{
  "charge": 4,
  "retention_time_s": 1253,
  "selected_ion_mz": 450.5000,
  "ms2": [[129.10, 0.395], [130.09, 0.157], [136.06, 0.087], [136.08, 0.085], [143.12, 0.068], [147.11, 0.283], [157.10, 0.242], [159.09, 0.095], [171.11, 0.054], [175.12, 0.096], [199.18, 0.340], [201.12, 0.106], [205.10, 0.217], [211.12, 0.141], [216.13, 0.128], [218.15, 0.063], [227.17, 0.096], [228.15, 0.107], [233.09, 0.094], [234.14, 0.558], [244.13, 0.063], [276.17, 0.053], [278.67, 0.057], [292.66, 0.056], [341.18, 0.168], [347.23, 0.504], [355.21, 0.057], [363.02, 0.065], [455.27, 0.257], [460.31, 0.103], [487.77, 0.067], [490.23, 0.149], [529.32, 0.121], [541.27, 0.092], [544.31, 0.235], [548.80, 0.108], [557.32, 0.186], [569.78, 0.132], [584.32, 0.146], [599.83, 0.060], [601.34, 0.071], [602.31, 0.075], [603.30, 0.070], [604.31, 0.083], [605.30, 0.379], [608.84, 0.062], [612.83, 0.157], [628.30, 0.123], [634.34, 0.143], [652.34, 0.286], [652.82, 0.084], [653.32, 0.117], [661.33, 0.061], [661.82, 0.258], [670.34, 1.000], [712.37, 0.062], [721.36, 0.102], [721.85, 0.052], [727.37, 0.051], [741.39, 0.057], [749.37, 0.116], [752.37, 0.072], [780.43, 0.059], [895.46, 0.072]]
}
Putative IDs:
  ARLNEQIRDAGDILSK (moderate, 65%)
  ARLNEQIRDAGDLLSK (very weak, 35%)
I/L variants: identical fragment masses.
Labelled peaks for the leading candidate: 129.10 is y1-H2O, 130.09 is y1-NH3, 147.11 is y1, 199.18 is int(IL-CO), 201.12 is int(LS), 211.12 is b2-NH3, 216.13 is y2-H2O, 227.17 is int(IL), 228.15 is b2, 234.14 is y2, 292.66 is b5++, 347.23 is y3, 455.27 is b4, 460.31 is y4, 487.77 is y9++, 544.31 is y10++, 548.80 is b9++, 584.32 is b5, 599.83 is y11-NH3++, 604.31 is b11-NH3++, 612.83 is b11++, 661.33 is b12-H2O++, 661.82 is b12-NH3++, 670.34 is b12++, 712.37 is b6, 721.36 is y13-NH3++

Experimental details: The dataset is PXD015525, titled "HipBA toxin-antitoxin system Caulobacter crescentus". Sample from Caulobacter vibrioides NA1000. Recorded for this sample: strain: NA1000; material: cells; genotype: wild type; time: exponential phase; medium: PYE; extract: SCX fraction, IMAC phosphopeptide enrichment. enzyme=trypsin. The peptide ions were fragmented by HCD; the mass spectrometer was Q Exactive.